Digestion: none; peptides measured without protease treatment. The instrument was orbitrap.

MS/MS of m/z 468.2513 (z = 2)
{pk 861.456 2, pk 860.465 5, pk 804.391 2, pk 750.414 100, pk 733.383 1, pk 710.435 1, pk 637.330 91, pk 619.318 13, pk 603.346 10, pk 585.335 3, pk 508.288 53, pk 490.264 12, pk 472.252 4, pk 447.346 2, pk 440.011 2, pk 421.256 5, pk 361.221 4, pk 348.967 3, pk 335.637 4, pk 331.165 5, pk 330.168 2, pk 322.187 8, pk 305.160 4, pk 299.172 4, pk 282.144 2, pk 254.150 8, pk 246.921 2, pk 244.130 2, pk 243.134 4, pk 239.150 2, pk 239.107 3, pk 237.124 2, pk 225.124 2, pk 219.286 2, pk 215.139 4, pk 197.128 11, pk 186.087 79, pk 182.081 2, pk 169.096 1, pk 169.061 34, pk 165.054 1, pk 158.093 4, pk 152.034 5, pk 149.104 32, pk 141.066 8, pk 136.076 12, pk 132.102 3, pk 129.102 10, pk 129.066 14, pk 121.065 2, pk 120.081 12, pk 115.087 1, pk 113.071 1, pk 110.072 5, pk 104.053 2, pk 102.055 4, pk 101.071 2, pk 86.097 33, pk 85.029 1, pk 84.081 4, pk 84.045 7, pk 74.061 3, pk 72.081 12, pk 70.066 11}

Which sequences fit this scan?
GQIESVRF [very high, 99%]

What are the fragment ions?
750.41: y6 | 637.33: y5 | 186.09: b2 | 508.29: y4 | 169.06: b2-NH3 | 86.10: immonium L/I | 619.32: y5-H2O | 120.08: immonium F | 72.08: immonium V | 322.19: y2 | 84.05: immonium E-H2O | 860.47: y7-H2O | 421.26: y3 | 305.16: y2-NH3 | 472.25: int ESVR | 215.14: int IE-CO | 243.13: int IE | 158.09: a2 | 102.06: immonium E | 299.17: b3 | 101.07: immonium Q | 225.12: int IE-H2O | 330.17: int IES | 282.14: b3-NH3 | 733.38: y6-NH3

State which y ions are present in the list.
y2, y3, y4, y5 and y6.